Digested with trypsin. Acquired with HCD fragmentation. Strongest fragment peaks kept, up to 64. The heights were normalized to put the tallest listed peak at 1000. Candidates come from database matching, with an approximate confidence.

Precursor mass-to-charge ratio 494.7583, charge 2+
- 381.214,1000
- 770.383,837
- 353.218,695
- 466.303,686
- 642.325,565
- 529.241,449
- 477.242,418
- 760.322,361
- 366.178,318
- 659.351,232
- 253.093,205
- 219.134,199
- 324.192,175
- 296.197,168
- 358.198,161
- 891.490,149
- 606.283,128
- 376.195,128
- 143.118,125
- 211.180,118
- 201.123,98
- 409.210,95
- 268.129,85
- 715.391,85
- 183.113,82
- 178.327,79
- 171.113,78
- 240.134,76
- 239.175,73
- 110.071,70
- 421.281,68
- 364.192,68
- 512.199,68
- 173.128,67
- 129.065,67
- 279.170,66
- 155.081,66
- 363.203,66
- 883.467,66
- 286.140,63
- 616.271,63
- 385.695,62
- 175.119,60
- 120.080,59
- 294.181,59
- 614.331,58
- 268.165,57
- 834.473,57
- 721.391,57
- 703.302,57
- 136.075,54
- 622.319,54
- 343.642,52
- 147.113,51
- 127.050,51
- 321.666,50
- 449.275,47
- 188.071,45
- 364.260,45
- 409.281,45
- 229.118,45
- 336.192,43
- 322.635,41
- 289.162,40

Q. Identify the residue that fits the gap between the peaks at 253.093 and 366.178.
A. The distance between the peaks is 113.085, which fits the residue mass of leucine or isoleucine (L/I), 113.084.

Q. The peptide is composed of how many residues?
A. The peptide is 8 residues long.

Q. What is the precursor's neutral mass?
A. Neutral mass: 987.502 Da; formula: (m/z − 1.00728) × 2.

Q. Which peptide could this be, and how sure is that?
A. DHIYLQLS [secure, 98%]

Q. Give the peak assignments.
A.
- 770.383: b6
- 642.325: b5
- 529.241: b4
- 366.178: b3
- 253.093: b2
- 219.134: y2
- 201.123: y2-H2O
- 110.071: imm. H
- 883.467: b7
- 385.695: b6^2+
- 614.331: a5
- 136.075: imm. Y
- 321.666: b5^2+

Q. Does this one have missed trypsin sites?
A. Zero missed sites.